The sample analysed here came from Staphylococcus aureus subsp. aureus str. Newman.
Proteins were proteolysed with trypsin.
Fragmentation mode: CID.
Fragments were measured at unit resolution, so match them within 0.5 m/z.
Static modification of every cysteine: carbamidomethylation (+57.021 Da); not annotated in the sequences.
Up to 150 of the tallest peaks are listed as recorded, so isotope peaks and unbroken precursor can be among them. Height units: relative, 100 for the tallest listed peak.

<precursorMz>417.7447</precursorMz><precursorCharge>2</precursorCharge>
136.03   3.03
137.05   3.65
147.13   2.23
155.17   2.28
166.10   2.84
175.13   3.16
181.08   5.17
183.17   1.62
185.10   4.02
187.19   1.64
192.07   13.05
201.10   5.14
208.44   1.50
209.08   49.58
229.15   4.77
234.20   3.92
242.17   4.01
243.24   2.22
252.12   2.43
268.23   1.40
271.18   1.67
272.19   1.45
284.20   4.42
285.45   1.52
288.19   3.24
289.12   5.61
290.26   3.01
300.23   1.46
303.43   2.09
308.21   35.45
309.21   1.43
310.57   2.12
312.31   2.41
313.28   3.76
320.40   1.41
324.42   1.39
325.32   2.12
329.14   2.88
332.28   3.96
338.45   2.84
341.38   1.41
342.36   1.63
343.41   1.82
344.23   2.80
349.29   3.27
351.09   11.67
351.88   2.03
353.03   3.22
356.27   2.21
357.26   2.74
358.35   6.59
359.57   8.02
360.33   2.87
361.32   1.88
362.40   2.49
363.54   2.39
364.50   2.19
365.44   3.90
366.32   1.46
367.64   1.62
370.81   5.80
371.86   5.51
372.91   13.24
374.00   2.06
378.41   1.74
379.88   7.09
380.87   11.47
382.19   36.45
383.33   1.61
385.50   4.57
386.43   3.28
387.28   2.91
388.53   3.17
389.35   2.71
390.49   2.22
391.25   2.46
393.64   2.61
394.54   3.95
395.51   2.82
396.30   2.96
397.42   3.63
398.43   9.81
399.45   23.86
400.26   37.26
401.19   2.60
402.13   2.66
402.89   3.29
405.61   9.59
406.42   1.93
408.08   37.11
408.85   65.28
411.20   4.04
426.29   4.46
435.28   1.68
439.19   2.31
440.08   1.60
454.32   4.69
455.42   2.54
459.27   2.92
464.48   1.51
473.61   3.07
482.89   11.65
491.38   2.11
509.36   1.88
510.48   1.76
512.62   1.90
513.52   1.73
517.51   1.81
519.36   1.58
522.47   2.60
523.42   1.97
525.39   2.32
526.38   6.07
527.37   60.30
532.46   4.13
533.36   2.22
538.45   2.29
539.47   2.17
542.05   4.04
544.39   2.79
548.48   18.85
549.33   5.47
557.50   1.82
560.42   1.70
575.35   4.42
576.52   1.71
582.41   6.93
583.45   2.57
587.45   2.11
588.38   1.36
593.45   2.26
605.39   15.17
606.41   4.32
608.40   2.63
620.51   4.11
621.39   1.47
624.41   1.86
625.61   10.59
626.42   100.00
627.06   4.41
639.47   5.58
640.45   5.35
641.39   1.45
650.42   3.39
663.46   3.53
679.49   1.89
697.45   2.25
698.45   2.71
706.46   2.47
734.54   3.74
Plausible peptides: {"AHVTLQR[+10.0083]": 0.99}
PTMs: a heavy SILAC label on R7
Calculated monoisotopic mass: 833.4747 Da
Error: +0.2 ppm
Backbone bonds with an ion: 6 of 6
Species: Staphylococcus aureus
Measured neutral mass: 833.475 Da
Residues the ladder does not order: none
Assignments: 185.10 (y1) | 313.28 (y2) | 426.29 (y3) | 527.37 (y4) | 626.42 (y5) | 382.19 (y6^2) | 209.08 (b2) | 308.21 (b3) | 650.42 (b6) | 608.40 (y5-18) | 192.07 (b2-17) | 391.25 (b4-18) | 408.85 (precursor-18^2)